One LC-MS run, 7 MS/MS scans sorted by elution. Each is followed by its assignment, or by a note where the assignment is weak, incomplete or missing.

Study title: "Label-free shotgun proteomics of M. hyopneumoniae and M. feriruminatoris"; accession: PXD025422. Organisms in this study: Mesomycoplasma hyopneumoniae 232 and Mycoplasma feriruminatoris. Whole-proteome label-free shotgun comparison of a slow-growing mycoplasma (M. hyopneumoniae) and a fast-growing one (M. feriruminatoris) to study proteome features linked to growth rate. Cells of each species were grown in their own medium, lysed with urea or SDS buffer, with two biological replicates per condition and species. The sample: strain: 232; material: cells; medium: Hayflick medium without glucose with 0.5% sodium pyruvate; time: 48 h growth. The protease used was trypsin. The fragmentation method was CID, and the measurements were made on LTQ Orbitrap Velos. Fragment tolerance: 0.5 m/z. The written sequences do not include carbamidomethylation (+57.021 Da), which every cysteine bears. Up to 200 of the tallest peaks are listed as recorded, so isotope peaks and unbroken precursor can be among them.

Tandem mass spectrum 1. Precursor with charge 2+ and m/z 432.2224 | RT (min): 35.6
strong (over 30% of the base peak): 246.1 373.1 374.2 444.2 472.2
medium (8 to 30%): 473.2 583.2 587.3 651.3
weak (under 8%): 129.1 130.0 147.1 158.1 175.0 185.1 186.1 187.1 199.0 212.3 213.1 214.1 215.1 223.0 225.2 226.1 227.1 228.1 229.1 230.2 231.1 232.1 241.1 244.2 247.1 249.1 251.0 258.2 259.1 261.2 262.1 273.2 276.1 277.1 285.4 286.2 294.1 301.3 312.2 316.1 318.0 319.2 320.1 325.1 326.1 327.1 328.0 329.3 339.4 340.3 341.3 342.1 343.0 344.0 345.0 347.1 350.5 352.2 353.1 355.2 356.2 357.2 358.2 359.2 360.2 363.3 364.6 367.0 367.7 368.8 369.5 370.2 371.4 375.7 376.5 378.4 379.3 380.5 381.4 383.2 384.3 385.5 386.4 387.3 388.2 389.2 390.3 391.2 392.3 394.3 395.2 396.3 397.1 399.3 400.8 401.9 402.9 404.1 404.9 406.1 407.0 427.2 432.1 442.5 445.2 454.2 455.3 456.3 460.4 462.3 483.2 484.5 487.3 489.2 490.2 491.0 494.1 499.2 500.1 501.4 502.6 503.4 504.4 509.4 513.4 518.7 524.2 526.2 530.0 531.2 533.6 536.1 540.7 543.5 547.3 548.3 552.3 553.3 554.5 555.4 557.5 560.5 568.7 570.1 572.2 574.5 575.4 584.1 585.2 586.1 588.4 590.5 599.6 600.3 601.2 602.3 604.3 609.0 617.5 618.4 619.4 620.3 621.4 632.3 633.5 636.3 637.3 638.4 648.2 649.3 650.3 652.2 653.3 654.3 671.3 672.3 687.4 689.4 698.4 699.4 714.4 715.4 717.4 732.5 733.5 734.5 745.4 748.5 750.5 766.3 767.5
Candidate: EFNVQAR
Probability correct: 0.95
Formula: C37H58N12O12; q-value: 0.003; Protein match: Elongation factor G (fusA, Q601W8); Organism: Mesomycoplasma hyopneumoniae
What each peak is: {"175.0": "y1", "246.1": "y2", "374.2": "y3", "473.2": "y4", "587.3": "y5", "294.1": "y5²⁺", "277.1": "b2", "490.2": "b4", "356.2": "y3-H2O", "357.2": "y3-NH3", "259.1": "b2-H2O", "373.1": "b3-H2O", "472.2": "b4-H2O", "600.3": "b5-H2O", "671.3": "b6-H2O", "249.1": "a2", "358.2": "y3-NH3 iso1", "588.4": "y5 iso1", "601.2": "b5-H2O iso1", "672.3": "b6-H2O iso1"}

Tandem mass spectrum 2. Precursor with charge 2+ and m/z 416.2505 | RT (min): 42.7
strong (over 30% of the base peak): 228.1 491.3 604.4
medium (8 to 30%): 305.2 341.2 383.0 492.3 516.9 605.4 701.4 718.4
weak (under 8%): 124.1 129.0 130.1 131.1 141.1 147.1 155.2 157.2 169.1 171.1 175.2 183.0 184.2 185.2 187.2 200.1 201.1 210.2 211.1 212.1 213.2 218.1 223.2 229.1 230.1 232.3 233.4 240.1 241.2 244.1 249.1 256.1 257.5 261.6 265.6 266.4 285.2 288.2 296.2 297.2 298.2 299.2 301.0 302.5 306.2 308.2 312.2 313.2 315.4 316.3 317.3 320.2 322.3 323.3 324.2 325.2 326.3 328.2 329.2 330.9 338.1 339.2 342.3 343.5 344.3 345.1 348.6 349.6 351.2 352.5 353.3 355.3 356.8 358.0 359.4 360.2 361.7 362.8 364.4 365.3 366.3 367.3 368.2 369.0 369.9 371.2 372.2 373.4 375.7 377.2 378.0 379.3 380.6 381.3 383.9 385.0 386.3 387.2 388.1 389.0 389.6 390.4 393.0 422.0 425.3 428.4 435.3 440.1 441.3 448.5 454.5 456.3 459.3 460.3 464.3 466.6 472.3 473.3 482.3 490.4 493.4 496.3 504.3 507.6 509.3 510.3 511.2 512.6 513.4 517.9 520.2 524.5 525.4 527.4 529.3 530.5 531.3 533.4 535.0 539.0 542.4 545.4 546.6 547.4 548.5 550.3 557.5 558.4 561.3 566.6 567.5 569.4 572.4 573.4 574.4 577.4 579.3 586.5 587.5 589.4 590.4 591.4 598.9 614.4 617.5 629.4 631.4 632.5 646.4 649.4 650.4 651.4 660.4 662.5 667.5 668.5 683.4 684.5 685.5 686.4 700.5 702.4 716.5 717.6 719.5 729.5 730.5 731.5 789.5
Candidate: INISVSAK
Probability correct: 0.98
Formula: C36H66N10O12; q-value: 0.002; Protein match: DNA polymerase III, beta chain (dnaN, Q602E8); Organism: Mesomycoplasma hyopneumoniae
What each peak is: {"218.1": "y2", "305.2": "y3", "491.3": "y5", "604.4": "y6", "718.4": "y7", "228.1": "b2", "341.2": "b3", "386.3": "y4-H2O", "701.4": "y7-NH3", "211.1": "b2-NH3", "510.3": "b5-NH3", "313.2": "a3", "387.2": "y4-H2O iso1", "492.3": "y5 iso1", "511.2": "b5-NH3 iso1", "605.4": "y6 iso1", "702.4": "y7-NH3 iso1", "719.5": "y7 iso1"}

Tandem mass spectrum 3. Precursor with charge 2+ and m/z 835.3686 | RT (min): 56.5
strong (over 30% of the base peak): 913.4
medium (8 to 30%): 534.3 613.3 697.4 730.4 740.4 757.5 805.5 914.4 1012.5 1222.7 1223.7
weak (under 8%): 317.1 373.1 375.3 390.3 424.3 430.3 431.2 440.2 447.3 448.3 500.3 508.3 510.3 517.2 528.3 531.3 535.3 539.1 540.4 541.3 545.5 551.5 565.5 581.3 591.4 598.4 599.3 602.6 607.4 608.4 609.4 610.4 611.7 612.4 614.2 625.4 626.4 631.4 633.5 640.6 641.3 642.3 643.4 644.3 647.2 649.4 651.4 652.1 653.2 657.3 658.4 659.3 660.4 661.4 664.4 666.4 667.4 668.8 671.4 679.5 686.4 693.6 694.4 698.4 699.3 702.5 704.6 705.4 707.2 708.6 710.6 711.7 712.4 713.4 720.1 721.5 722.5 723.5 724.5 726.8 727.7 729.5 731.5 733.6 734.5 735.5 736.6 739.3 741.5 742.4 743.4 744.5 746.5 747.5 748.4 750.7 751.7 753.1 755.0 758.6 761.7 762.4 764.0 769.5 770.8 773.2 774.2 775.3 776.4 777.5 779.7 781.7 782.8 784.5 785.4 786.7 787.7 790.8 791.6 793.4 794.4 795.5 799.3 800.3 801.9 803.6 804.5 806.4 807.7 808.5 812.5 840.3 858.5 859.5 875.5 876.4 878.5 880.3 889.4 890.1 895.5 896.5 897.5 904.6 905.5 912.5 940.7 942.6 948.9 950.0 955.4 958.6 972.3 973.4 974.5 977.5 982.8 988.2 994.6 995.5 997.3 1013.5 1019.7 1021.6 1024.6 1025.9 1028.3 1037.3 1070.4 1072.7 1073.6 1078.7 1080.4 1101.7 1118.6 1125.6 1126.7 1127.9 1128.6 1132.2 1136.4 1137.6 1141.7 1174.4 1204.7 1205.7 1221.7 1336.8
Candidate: no peptide assigned

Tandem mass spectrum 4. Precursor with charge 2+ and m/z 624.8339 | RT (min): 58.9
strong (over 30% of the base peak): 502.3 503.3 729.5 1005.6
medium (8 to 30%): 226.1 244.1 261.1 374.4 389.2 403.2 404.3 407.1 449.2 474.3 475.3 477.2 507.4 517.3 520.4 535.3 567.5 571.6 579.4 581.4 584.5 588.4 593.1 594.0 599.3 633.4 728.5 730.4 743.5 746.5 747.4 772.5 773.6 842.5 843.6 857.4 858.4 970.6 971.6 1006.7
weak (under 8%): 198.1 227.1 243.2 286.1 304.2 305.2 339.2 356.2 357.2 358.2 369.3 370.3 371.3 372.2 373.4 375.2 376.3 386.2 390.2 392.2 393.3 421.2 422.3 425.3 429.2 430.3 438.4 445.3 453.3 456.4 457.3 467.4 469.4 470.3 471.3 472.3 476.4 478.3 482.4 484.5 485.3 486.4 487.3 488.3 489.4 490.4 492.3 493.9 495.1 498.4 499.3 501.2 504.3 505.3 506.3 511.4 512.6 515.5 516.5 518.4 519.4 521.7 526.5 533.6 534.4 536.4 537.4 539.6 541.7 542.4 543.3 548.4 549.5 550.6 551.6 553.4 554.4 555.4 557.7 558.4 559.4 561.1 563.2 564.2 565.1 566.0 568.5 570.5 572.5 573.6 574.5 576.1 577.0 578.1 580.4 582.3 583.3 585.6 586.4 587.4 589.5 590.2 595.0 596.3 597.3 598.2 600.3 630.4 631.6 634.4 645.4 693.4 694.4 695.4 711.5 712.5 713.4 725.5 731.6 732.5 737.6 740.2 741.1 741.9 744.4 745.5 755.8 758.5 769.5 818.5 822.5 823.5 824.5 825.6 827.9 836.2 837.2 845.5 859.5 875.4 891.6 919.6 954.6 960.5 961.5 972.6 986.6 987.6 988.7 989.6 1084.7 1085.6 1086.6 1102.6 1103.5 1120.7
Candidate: QDYIINQINK
Probability correct: 0.95
Formula: C55H89N15O18; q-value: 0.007; Protein match: Lipoprotein (mhp466, Q600I9); Organism: Mesomycoplasma hyopneumoniae
What each peak is: {"261.1": "y2", "374.4": "y3", "502.3": "y4", "729.5": "y6", "842.5": "y7", "1005.6": "y8", "1120.7": "y9", "244.1": "b2", "407.1": "b3", "520.4": "b4", "633.4": "b5", "226.1": "b2-H2O", "389.2": "b3-H2O", "857.4": "b7-H2O", "970.6": "b8-H2O", "375.2": "y3 iso1", "634.4": "b5 iso1", "730.4": "y6 iso1", "843.6": "y7 iso1", "971.6": "b8-H2O iso1", "1006.7": "y8 iso1"}

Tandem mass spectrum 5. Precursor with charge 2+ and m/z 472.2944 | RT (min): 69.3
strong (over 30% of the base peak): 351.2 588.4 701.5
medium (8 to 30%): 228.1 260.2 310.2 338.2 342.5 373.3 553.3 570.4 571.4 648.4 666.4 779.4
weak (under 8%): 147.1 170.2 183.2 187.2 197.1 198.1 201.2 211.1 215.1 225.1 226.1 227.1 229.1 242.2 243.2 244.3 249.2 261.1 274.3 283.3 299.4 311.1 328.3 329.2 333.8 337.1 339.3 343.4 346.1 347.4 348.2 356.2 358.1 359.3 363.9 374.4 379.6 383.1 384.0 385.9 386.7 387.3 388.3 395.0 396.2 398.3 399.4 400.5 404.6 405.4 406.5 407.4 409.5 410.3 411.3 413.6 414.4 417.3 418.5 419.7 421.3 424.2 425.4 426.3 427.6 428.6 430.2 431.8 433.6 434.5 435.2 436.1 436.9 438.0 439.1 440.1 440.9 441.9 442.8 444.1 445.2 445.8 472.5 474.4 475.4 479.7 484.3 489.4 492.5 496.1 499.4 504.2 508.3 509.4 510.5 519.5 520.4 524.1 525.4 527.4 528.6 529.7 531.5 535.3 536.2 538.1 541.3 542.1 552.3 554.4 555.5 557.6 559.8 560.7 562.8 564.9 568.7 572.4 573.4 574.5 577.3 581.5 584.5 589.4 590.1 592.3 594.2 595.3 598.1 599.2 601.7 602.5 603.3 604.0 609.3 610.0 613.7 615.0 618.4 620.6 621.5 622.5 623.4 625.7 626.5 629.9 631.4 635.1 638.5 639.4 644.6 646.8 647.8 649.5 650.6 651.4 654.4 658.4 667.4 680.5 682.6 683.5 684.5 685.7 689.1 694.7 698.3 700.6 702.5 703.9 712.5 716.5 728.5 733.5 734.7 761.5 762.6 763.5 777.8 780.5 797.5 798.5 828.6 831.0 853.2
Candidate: EIINTLLK
Probability correct: 0.98
Formula: C43H78N10O13; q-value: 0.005; Protein match: PB1 domain-containing protein (mhp683, Q5ZZM4); Organism: Mesomycoplasma hyopneumoniae
What each peak is: {"147.1": "y1", "260.2": "y2", "373.3": "y3", "474.4": "y4", "588.4": "y5", "701.5": "y6", "351.2": "y6²⁺", "571.4": "b5", "242.2": "y2-H2O", "570.4": "y5-H2O", "342.5": "y6-H2O²⁺", "225.1": "b2-H2O", "338.2": "b3-H2O", "553.3": "b5-H2O", "666.4": "b6-H2O", "779.4": "b7-H2O", "215.1": "a2", "374.4": "y3 iso1", "475.4": "y4 iso1", "554.4": "b5-H2O iso1", "572.4": "b5 iso1", "589.4": "y5 iso1", "667.4": "b6-H2O iso1", "702.5": "y6 iso1"}

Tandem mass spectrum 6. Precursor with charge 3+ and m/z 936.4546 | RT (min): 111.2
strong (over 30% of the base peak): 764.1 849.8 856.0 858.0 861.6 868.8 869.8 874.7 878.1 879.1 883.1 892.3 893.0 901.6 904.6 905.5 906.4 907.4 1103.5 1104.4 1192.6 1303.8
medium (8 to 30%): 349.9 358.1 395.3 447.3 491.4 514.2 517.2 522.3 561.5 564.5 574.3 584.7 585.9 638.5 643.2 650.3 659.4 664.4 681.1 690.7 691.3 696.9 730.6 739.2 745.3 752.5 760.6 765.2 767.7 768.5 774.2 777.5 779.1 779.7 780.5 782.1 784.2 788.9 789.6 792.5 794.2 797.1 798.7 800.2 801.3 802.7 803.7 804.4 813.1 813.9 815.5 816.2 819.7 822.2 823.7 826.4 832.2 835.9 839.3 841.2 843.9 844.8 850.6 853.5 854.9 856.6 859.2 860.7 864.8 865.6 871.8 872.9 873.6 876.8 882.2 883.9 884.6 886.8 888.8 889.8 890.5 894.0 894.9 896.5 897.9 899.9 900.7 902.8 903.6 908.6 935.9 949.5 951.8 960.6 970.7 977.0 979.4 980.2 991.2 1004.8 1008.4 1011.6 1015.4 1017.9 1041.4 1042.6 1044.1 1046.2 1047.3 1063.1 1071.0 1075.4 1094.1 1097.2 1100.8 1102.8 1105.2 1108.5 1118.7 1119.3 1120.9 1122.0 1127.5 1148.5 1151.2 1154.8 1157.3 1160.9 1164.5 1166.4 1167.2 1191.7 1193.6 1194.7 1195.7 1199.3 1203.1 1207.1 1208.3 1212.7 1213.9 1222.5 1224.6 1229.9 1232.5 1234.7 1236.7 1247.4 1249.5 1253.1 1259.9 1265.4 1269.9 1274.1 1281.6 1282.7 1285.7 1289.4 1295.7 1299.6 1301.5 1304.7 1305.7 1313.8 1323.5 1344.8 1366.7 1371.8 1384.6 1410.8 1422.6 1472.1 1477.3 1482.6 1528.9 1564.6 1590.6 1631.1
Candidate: no peptide assigned

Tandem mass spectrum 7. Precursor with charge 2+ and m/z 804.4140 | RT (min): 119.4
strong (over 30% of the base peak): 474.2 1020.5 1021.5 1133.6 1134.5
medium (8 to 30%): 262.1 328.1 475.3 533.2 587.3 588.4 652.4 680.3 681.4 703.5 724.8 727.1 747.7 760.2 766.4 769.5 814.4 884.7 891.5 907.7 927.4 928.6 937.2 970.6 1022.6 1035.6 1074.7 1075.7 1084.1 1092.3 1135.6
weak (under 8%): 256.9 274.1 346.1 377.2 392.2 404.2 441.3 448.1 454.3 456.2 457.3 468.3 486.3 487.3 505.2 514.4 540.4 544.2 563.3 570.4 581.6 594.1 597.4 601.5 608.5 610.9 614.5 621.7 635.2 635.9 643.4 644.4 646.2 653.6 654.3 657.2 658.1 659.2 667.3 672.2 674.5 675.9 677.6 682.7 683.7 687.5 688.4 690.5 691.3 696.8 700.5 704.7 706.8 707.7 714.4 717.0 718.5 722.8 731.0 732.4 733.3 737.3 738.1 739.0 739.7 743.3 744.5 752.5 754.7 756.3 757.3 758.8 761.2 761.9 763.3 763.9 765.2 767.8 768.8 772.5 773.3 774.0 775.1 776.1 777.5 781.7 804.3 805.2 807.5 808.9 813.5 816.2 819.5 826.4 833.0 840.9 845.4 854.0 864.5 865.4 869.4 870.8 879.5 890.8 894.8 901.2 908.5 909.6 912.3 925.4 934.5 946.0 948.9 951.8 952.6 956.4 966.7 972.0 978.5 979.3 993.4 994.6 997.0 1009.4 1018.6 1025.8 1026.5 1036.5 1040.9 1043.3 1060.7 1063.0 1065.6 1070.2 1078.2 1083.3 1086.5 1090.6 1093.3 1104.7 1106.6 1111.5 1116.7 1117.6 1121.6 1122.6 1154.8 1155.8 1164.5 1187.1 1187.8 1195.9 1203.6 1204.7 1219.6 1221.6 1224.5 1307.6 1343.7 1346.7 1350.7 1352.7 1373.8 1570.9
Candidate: unassigned